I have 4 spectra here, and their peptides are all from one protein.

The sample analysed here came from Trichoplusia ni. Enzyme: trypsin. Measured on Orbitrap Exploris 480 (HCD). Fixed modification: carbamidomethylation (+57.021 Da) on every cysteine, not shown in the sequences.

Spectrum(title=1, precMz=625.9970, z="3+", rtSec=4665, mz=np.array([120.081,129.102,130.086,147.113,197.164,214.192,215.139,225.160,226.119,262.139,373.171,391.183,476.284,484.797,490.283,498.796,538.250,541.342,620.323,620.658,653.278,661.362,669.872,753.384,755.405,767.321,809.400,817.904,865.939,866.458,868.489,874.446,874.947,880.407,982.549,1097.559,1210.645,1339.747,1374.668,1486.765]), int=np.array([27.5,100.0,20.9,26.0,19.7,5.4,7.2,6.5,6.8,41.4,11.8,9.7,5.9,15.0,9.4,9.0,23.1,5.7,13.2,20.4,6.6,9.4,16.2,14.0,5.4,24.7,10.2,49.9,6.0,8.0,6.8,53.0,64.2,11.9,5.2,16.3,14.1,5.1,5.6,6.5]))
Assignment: KIELRENLLNDFEDK
Confidence in the match: 99%
Annotation: 120.081 imm F; 129.102 y1-H2O; 130.086 y1-NH3; 147.113 y1; 214.192 a2; 225.160 b2-NH3; 262.139 y2; 373.171 y3-H2O; 391.183 y3; 490.283 b8-NH3++; 498.796 b8++; 538.250 y4; 620.323 parent-NH3+++; 620.658 parent-NH3+++ 13C; 653.278 y5; 661.362 b11-NH3++; 669.872 b11++; 753.384 y12++; 767.321 y6; 817.904 y13++; 865.939 y14-NH3++; 874.446 y14++; 874.947 y14++ 13C; 880.407 y7; 1374.668 y11-H2O

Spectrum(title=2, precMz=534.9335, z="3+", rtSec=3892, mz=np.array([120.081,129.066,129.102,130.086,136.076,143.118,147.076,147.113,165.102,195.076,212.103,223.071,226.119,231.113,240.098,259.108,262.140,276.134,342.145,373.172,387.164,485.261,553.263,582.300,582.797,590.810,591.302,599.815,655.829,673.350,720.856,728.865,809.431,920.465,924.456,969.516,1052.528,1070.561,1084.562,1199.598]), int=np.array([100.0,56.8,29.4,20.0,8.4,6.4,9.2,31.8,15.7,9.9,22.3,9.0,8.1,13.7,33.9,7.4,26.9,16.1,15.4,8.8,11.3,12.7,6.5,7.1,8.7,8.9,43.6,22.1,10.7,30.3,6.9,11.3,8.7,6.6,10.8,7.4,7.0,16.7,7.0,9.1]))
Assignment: EQFQTFRLYQDK
Confidence in the match: 99%
Annotation: 120.081 imm F; 129.102 y1-H2O; 130.086 y1-NH3; 136.076 imm Y; 147.113 y1; 240.098 b2-H2O; 262.140 y2; 276.134 internal QF; 373.172 y3-NH3; 387.164 b3-H2O; 485.261 y7++; 553.263 y4; 590.810 y9-H2O++; 591.302 y9-NH3++; 599.815 y9++; 673.350 y10++; 728.865 y11-NH3++; 969.516 y7; 1070.561 y8

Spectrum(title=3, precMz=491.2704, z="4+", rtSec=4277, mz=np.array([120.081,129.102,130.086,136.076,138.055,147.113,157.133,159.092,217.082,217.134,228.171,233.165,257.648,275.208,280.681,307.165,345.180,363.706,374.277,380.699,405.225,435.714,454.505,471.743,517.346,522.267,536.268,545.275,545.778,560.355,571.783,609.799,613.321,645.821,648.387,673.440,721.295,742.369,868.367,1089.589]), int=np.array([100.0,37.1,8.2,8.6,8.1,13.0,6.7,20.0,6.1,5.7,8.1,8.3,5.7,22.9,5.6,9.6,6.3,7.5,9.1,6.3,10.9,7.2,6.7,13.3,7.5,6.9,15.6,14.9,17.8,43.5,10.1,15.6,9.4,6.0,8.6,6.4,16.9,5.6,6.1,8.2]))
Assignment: FPGHIHAITDEAIWVKK
Confidence in the match: 99%
Annotation: 120.081 imm F; 129.102 y1-H2O; 130.086 y1-NH3; 147.113 y1; 159.092 imm W; 217.082 internal TD; 217.134 a2; 228.171 internal VK; 275.208 y2; 280.681 y4++; 345.180 b6++; 374.277 y3; 380.699 b7++; 405.225 internal PGHI; 454.505 y16++++; 536.268 b10-H2O++; 545.275 b10++; 545.778 b10++ 13C; 560.355 y4; 609.799 b11++; 613.321 internal PGHIHA; 673.440 y5; 1089.589 y9

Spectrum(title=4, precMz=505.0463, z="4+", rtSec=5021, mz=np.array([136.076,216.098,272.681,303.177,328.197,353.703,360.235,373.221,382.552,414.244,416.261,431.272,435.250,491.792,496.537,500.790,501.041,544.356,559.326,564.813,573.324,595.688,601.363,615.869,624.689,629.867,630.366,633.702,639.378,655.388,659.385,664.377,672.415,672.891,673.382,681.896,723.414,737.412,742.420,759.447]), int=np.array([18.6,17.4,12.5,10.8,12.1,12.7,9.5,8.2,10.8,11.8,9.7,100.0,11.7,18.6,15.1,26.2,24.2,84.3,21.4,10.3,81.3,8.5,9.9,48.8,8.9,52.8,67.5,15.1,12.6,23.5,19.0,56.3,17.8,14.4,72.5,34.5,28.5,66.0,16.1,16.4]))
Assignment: TNLERVRIYISQLARGK
Confidence in the match: 99%
Annotation: 136.076 imm Y; 216.098 b2; 272.681 y5++; 328.197 b8+++; 360.235 y3; 382.552 b9+++; 414.244 y4-NH3; 431.272 y4; 435.250 b7++; 491.792 b8++; 500.790 parent-NH3++++; 501.041 parent-NH3++++ 13C; 544.356 y5; 564.813 b9-NH3++; 573.324 b9++; 601.363 y15+++; 629.867 b10++; 630.366 b10++ 13C; 639.378 y16+++; 655.388 y6-NH3; 664.377 b11-H2O++; 672.415 y6; 673.382 b11++; 737.412 b12++; 742.420 y7-NH3; 759.447 y7

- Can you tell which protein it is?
  Sin3 histone deacetylase corepressor complex component SDS3 isoform X1 (LOC113508796, A0A7E5X3A2).

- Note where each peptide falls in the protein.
  EQFQTFRLYQDK (75-86), KIELRENLLNDFEDK (153-167), FPGHIHAITDEAIWVKK (311-327), TNLERVRIYISQLARGK (328-344).

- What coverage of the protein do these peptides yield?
  They account for 61 of the protein's 352 residues (17%).